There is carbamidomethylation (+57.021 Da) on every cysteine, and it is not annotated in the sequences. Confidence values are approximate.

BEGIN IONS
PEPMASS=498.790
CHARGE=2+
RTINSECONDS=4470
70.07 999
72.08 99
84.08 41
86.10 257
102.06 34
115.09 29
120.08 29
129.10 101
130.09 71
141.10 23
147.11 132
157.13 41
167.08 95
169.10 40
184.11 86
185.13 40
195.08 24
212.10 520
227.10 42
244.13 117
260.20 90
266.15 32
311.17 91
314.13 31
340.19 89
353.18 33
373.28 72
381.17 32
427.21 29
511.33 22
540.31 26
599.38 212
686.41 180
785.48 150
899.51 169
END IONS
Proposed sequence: PNVSPELLK - 0.99
Calculated mass: 995.5651 Da
Share of listed intensity explained: 86%
Measured neutral mass: 995.565 Da
Termini: one end was not made by the enzyme
Stretches of unproven order: P5-E6
Marked peaks: 147.11 (y1), 260.20 (y2), 373.28 (y3), 599.38 (y5), 686.41 (y6), 785.48 (y7), 899.51 (y8), 212.10 (b2), 311.17 (b3), 129.10 (y1-H2O), 130.09 (y1-NH3), 195.08 (b2-NH3), 381.17 (b4-NH3), 184.11 (a2), 227.10 (internal-PE), 314.13 (internal-SPE), 340.19 (internal-PEL), 70.07 (P immonium), 72.08 (V immonium), 84.08 (K-NH3 immonium), 86.10 (L/I immonium), 102.06 (E immonium)

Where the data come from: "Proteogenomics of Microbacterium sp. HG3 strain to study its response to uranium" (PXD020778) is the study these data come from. The specimen is from Microbacterium sp. Protein digestion was performed with trypsin. Instrument of acquisition: Q Exactive HF.